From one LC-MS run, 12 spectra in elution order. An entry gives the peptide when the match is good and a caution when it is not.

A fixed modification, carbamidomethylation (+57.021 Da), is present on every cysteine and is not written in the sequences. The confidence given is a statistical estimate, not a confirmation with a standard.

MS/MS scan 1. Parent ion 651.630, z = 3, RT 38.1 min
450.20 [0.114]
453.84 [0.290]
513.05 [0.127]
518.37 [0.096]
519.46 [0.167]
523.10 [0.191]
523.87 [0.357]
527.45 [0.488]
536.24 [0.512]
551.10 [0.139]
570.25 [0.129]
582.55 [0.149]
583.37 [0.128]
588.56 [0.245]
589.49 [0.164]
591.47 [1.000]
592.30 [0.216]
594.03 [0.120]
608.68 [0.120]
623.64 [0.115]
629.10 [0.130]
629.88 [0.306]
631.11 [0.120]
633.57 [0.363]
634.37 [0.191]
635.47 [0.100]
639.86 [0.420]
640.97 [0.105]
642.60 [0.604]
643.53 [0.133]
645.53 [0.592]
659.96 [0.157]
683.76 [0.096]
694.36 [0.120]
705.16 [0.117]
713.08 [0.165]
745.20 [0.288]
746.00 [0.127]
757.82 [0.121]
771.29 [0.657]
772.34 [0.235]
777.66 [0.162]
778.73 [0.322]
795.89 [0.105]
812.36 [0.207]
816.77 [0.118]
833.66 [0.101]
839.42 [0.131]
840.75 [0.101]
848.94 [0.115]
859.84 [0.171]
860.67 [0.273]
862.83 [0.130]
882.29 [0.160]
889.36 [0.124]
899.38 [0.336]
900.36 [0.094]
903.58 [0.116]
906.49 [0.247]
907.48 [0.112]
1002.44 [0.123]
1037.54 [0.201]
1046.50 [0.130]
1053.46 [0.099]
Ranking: not identified
Neutral mass: 1951.868 Da

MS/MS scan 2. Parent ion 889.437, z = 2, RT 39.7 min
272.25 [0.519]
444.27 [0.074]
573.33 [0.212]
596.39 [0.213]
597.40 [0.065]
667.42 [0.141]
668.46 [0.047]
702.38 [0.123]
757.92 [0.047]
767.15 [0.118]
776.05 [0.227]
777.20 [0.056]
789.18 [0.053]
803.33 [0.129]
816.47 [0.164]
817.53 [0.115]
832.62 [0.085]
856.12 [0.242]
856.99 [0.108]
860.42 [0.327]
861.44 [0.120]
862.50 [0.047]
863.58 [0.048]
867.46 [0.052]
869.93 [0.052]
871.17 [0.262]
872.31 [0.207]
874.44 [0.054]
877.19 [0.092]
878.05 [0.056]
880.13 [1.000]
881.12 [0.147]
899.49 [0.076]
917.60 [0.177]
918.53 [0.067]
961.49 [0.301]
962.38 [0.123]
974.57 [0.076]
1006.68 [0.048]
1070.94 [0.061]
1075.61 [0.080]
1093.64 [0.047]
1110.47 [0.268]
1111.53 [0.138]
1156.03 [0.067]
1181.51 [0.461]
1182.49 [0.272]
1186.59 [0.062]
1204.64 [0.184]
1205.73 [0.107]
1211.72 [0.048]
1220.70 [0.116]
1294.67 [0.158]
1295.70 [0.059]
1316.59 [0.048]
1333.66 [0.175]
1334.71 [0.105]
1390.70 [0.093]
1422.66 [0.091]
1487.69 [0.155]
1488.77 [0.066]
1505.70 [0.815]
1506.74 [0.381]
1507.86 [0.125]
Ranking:
#1 GTLERSAMDIEERNR as its M+1 isotope (25%)
Neutral mass: 1776.859 Da (M+1 peak)
Peak annotations: 880.13 (precursor-H2O++) | 1505.70 (y12) | 272.25 (b3) | 1506.74 (y12 iso1) | 860.42 (y14++) | 961.49 (b9) | 816.47 (y6) | 1487.69 (y12-H2O) | 962.38 (b9 iso1) | 1220.70 (y10) | 1186.59 (b11-NH3)

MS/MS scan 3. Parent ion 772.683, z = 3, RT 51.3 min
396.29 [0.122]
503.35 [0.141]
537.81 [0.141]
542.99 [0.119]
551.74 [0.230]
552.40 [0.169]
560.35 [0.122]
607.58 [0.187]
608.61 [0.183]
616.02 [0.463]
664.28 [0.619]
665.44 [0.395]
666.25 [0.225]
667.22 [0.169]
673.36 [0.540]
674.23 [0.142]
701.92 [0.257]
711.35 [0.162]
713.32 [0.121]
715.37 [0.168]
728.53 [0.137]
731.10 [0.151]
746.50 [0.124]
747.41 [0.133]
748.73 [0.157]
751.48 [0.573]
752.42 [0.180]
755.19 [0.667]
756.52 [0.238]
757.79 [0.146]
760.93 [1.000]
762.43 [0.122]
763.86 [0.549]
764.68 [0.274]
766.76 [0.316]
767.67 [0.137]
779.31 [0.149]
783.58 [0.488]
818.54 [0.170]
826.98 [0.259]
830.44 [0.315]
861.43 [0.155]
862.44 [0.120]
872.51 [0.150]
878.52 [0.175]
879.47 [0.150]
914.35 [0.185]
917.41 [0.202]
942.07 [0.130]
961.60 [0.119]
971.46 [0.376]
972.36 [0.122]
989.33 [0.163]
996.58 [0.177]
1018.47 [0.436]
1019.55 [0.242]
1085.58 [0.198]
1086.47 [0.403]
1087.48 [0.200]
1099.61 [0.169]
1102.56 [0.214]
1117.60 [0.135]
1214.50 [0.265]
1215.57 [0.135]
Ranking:
#1 ANAHGFIM(+15.99)ELQDGYSTETGEK as its M+2 isotope (90%)
Modified residues: oxidation on M8
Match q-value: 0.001
Protein's organism: Mus musculus
Neutral mass: 2315.027 Da (M+2 peak)
Peak annotations: 664.28 (y6) | 751.48 (y7) | 1086.47 (y10) | 971.46 (y9) | 830.44 (a8) | 1214.50 (y11) | 1087.48 (y10 iso1) | 914.35 (y8) | 752.42 (y7 iso1) | 711.35 (b7) | 1215.57 (y11 iso1) | 972.36 (y9 iso1)

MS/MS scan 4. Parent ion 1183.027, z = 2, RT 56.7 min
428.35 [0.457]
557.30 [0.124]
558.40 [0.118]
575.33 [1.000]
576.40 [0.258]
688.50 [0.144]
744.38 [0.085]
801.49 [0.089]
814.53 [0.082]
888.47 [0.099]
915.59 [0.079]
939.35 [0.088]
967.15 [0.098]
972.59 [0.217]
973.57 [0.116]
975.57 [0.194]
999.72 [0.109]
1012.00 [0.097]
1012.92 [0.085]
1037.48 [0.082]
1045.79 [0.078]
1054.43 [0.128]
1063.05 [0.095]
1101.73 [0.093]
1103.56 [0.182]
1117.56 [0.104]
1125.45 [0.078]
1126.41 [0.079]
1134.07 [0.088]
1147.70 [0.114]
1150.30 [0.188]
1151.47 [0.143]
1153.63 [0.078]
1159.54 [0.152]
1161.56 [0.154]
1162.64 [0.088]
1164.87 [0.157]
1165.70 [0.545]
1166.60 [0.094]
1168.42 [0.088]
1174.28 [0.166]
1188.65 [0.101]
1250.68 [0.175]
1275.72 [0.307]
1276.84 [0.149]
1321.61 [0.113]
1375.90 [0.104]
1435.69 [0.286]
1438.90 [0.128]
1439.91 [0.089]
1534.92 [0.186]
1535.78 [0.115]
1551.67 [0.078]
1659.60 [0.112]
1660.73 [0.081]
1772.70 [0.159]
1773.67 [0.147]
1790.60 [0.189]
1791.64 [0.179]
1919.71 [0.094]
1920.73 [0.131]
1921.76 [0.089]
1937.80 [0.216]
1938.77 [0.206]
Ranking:
#1 ESTDGSM(+15.99)NSYSSEGNLIFPGVR as its M+2 isotope (55%)
#2 ESTDGSM(+15.99)N(+0.98)SYSSEGNLIFPGVR as its M+1 isotope (45%)
Protein's organism: Mus musculus
Neutral mass: 2364.039 Da (M+2 peak)
Peak annotations for the leading candidate: 575.33 (y5) | 428.35 (y4) | 1275.72 (y12) | 576.40 (y5 iso1) | 972.59 (y9) | 1276.84 (y12 iso1) | 688.50 (y6) | 1438.90 (y13) | 557.30 (y5-H2O) | 973.57 (y9 iso1) | 1117.56 (y21++) | 1188.65 (y11) | 1101.73 (y10) | 1439.91 (y13 iso1) | 801.49 (y7) | 915.59 (y8)

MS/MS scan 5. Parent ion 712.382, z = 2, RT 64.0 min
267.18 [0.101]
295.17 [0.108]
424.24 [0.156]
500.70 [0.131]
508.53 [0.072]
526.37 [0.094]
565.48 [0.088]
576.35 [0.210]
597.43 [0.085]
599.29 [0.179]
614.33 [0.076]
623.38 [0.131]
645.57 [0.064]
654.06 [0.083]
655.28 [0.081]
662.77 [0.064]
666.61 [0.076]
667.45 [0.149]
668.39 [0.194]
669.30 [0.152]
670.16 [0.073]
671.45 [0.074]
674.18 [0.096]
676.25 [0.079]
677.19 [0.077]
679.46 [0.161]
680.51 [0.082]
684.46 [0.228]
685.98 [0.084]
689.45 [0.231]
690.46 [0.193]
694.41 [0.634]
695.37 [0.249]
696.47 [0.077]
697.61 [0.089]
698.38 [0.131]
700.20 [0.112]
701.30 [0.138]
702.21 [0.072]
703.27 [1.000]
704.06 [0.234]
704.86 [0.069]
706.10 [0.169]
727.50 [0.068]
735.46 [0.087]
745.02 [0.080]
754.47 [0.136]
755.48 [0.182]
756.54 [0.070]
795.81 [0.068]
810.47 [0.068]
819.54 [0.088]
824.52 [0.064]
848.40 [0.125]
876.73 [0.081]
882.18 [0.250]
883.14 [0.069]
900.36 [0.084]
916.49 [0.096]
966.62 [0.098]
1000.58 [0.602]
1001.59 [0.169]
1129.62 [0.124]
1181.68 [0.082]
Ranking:
#1 FFEPTLLSNVTR (55%)
Neutral mass: 1422.749 Da
Peak annotations: 703.27 (precursor-H2O++) | 1000.58 (y9) | 689.45 (y6) | 576.35 (y5) | 1001.59 (y9 iso1) | 424.24 (b3) | 848.40 (b7) | 1129.62 (y10) | 295.17 (b2) | 267.18 (a2) | 565.48 (y10++) | 735.46 (b6) | 671.45 (y6-H2O)

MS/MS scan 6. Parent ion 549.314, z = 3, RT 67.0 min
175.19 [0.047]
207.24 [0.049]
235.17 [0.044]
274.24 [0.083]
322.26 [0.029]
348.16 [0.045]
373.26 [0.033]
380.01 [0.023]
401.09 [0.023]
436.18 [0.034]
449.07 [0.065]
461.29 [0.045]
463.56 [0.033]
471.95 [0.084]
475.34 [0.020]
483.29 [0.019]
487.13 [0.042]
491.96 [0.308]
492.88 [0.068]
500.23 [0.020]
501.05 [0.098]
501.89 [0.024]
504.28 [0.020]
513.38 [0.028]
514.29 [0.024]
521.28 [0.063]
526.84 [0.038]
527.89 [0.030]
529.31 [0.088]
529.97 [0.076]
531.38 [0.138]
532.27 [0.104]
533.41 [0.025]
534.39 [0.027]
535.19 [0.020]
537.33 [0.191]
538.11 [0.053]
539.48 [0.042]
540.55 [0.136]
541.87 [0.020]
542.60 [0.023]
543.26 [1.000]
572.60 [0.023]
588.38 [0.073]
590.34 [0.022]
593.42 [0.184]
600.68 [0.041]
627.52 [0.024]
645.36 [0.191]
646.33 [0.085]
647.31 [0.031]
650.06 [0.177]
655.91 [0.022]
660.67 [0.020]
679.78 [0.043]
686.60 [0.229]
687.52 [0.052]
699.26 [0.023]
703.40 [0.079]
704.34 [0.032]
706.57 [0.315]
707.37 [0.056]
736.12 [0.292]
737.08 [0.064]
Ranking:
#1 M(+15.99)VLLDLPSIGSQVVR as its M+3 isotope (70%)
Neutral mass: 1644.920 Da (M+3 peak)
Peak annotations: 645.36 (y6) | 646.33 (y6 iso1) | 471.95 (y9++) | 274.24 (y2) | 175.19 (y1) | 373.26 (y3) | 483.29 (y4-H2O)

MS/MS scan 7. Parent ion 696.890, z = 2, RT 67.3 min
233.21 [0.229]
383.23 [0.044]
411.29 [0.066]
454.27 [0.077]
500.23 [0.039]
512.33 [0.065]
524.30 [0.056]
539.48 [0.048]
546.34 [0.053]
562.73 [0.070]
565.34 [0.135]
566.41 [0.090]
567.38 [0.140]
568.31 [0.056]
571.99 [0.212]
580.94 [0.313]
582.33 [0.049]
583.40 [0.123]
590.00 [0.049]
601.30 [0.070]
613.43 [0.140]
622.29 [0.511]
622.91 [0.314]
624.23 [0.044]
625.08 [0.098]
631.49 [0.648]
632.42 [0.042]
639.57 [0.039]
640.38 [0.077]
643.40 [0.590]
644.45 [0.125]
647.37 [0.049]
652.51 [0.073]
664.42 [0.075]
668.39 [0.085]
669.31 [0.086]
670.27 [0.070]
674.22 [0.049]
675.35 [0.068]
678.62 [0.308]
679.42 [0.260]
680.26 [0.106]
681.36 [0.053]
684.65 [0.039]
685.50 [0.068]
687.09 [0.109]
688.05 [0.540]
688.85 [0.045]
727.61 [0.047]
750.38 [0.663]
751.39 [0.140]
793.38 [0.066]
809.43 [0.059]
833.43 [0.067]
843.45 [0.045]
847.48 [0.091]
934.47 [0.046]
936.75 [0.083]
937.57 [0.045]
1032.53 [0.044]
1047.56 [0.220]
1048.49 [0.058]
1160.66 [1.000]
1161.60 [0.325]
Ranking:
#1 KSQTTGFPSLITI (99%)
Modified residues: none
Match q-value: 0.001
Neutral mass: 1391.765 Da
Peak annotations: 1160.66 (b11) | 750.38 (b7) | 631.49 (b12++) | 643.40 (y6) | 688.05 (precursor-H2O++) | 1161.60 (b11 iso1) | 580.94 (b11++) | 233.21 (y2) | 1047.56 (b10) | 571.99 (b11-H2O++) | 751.39 (b7 iso1) | 644.45 (y6 iso1) | 847.48 (y8 or b8) | 1048.49 (b10 iso1) | 934.47 (b9)

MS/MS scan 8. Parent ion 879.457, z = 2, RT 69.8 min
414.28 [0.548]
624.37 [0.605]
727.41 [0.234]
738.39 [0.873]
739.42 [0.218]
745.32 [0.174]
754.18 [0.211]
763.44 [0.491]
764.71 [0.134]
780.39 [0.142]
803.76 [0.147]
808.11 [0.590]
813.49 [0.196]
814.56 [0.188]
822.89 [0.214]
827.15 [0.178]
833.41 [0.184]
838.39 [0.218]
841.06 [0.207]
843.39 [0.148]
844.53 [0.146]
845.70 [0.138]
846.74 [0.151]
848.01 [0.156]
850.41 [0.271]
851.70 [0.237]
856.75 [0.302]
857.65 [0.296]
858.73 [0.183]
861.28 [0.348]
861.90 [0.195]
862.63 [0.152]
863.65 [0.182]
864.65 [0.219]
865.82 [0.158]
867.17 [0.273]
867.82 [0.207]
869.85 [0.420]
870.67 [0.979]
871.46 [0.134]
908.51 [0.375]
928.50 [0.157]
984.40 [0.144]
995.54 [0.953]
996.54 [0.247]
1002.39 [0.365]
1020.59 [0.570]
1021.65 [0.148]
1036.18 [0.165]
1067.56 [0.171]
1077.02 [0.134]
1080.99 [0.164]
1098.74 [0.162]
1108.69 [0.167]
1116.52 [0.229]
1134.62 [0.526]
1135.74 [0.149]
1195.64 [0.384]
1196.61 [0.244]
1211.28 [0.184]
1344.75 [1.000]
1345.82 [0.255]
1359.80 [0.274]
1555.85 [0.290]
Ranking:
#1 FSTGGLSISGLNPLPNPS (99%)
Modified residues: none
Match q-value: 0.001
Protein's organism: Mus musculus
Neutral mass: 1756.899 Da
Peak annotations: 1344.75 (b14) | 870.67 (precursor-H2O++) | 995.54 (y10) | 738.39 (y7) | 624.37 (y6) | 1020.59 (b11) | 414.28 (y4) | 1134.62 (b12) | 763.44 (b8) | 1195.64 (y12) | 908.51 (y9) | 1555.85 (b16) | 850.41 (b9) | 1345.82 (b14 iso1) | 996.54 (y10 iso1) | 1196.61 (y12 iso1) | 1116.52 (b12-H2O) | 739.42 (y7 iso1) | 1108.69 (y11) | 1135.74 (b12 iso1) | 1021.65 (b11 iso1)

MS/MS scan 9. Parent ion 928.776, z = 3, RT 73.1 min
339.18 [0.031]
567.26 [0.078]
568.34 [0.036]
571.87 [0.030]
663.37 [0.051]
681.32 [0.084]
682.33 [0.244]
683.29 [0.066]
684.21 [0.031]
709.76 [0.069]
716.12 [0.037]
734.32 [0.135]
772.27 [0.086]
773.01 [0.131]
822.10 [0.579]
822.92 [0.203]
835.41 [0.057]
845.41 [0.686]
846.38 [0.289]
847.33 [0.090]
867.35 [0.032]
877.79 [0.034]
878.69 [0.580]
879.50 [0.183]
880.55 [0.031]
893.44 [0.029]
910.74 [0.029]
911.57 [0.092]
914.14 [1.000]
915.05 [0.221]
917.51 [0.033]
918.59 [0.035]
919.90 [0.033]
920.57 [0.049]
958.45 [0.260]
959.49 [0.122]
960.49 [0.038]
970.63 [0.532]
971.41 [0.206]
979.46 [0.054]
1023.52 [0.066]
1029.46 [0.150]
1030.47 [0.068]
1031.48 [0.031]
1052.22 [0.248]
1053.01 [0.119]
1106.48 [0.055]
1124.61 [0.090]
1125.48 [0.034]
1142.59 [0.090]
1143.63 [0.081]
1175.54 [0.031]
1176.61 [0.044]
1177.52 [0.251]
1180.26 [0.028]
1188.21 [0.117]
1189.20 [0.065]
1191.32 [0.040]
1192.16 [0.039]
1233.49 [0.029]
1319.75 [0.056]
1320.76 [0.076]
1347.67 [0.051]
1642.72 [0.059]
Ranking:
#1 Q(+0.98)QVAPMDDETGKELVLALYDYQEK (20%)
#2 QQ(+0.98)VAPMDDETGKELVLALYDYQEK (10%)
Neutral mass: 2783.306 Da
Peak annotations for the leading candidate: 914.14 (b17++) | 845.41 (y6) | 878.69 (b16++) | 822.10 (b15++) | 970.63 (b18++) | 846.38 (y6 iso1) | 958.45 (y7) | 1052.22 (b19++) | 682.33 (y5) | 1029.46 (y8) | 959.49 (y7 iso1) | 1124.61 (y9-H2O) | 1142.59 (y9) | 772.27 (b14++) | 1143.63 (y9 iso1) | 567.26 (y4) | 1030.47 (y8 iso1) | 683.29 (y5 iso1) | 1642.72 (b15) | 835.41 (y14++) | 1191.32 (b21++) | 716.12 (b13++) | 568.34 (y4 iso1) | 1125.48 (y9-H2O iso1) | 339.18 (b3-H2O) | 571.87 (y9++)

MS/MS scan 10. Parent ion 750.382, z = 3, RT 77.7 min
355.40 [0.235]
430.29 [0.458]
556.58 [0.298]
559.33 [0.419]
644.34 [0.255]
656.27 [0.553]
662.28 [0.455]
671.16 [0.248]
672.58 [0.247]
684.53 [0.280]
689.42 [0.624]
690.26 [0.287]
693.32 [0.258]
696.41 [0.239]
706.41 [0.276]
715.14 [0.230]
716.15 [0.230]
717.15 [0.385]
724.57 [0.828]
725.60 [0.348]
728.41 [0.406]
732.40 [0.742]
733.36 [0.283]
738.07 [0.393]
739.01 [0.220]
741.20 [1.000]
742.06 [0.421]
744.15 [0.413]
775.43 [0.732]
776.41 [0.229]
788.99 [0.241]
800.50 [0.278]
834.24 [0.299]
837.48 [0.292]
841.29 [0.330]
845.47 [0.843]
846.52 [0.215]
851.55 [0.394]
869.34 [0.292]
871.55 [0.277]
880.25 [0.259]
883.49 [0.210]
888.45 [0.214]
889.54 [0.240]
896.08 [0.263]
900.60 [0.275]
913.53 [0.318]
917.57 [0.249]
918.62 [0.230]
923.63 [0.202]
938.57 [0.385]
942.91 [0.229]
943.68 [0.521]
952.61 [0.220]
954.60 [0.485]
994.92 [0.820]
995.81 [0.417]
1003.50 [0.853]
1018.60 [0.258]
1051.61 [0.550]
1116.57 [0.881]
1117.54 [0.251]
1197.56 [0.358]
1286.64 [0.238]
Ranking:
#1 NEAEVINM(+15.99)SEELAQLEGILK as its M+3 isotope (90%)
Modified residues: oxidation on M8
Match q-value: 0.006
Protein's organism: Mus musculus
Neutral mass: 2248.124 Da (M+3 peak)
Peak annotations: 656.27 (b6) | 430.29 (y4) | 559.33 (y5) | 800.50 (y7) | 871.55 (y8) | 917.57 (b8) | 672.58 (y6)

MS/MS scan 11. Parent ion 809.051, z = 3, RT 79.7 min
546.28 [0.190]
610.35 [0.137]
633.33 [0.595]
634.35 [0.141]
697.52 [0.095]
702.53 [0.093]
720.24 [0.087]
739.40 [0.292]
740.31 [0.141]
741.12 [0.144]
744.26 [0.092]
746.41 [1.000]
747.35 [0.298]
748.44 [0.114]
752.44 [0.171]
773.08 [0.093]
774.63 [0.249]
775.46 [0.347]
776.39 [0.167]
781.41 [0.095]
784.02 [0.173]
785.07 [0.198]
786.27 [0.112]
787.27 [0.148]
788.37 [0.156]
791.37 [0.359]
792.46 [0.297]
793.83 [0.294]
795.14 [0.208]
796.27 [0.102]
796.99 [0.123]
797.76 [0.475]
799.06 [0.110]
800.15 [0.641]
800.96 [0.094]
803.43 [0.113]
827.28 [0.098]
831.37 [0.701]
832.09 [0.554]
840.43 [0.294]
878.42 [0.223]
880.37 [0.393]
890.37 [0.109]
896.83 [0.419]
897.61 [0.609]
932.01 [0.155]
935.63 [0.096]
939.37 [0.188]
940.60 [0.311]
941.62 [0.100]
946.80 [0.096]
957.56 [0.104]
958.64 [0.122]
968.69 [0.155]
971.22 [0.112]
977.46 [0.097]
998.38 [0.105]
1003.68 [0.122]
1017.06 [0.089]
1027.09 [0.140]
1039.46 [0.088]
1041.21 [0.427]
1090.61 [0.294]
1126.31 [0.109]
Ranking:
#1 ALYYWNNEYIM(+15.99)SLISDNAAR as its M+2 isotope (55%)
Neutral mass: 2424.131 Da (M+2 peak)
Peak annotations: 746.41 (y7) | 633.33 (y6) | 747.35 (y7 iso1) | 739.40 (b11++) | 546.28 (y5) | 634.35 (y6 iso1)

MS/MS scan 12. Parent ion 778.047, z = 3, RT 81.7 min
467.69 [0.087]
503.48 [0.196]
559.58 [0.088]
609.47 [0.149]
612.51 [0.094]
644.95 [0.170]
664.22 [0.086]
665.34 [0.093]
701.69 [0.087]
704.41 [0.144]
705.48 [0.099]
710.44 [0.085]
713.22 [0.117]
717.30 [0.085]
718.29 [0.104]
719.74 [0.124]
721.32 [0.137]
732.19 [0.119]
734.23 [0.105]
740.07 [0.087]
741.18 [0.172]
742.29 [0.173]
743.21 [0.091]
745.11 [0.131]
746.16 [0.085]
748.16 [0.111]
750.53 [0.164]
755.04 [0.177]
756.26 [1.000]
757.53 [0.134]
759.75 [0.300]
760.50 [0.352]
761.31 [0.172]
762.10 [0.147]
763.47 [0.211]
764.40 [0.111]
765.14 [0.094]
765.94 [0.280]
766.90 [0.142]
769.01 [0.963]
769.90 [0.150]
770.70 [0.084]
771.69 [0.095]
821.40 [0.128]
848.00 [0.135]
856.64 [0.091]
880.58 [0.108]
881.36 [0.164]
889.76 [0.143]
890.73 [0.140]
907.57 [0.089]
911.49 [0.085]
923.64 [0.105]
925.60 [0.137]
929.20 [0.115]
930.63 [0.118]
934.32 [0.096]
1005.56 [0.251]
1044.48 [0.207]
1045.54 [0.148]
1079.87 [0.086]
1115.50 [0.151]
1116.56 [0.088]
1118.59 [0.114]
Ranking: no reliable match
Neutral mass: 2331.119 Da

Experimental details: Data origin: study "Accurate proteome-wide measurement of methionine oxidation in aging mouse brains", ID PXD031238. Source species: Mus musculus. Cortex lysed in SDS/TEAB, oxidized with 18O or 16O H2O2, reduced, alkylated, S-trap trypsin digest; light/heavy titration mixes, high-pH C18 spin fractionation; nanoLC C18 on Orbitrap Fusion Lumos, DDA with ion-trap CID MS2. Recorded for this sample: strain: C57BL/6; material: brain cortex. Proteins were cut into peptides with trypsin. Tandem mass spectra were obtained on Orbitrap Fusion Lumos by means of CID fragmentation. Low-resolution MS/MS; allow 0.5 m/z on fragment masses.